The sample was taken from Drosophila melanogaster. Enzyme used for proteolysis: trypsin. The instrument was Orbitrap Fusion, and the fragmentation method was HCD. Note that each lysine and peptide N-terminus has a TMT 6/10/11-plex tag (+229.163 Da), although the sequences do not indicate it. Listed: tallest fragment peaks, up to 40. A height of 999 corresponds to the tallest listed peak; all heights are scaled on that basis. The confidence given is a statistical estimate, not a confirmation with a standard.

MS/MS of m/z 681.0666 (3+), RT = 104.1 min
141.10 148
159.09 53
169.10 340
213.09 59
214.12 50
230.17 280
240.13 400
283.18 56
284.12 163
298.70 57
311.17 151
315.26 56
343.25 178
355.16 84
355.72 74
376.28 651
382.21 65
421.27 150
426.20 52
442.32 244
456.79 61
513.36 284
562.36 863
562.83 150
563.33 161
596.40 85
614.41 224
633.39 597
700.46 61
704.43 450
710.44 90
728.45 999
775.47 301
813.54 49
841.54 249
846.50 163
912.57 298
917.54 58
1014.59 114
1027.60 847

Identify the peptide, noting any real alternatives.
1. LVATNIADPAAAAAWK	firm

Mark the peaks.
int PA-CO = 141.10 | W immonium = 159.09 | int PA = 169.10 | int DP = 213.09 | int AAA = 214.12 | whole tag = 230.17 | int PAA = 240.13 | int ADP = 284.12 | int PAAA = 311.17 | a1 = 315.26 | b1 = 343.25 | int ADPA = 355.16 | y1 = 376.28 | int PAAAA = 382.21 | b2 = 442.32 | b3 = 513.36 | y2 = 562.36 | b4-H2O = 596.40 | b4 = 614.41 | y3 = 633.39 | a5 = 700.46 | y4 = 704.43 | b5-H2O = 710.44 | b5 = 728.45 | y5 = 775.47 | a6 = 813.54 | b6 = 841.54 | y6 = 846.50 | b7 = 912.57 | y7 = 917.54 | y8 = 1014.59 | b8 = 1027.60

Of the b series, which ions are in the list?
b1, b2, b3, b4, b5, b6, b7 and b8.

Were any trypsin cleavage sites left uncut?
Zero missed sites.

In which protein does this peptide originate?
Vinculin (Vinc, O46037), residues 689 to 704.

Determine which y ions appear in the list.
y1, y2, y3, y4, y5, y6, y7 and y8.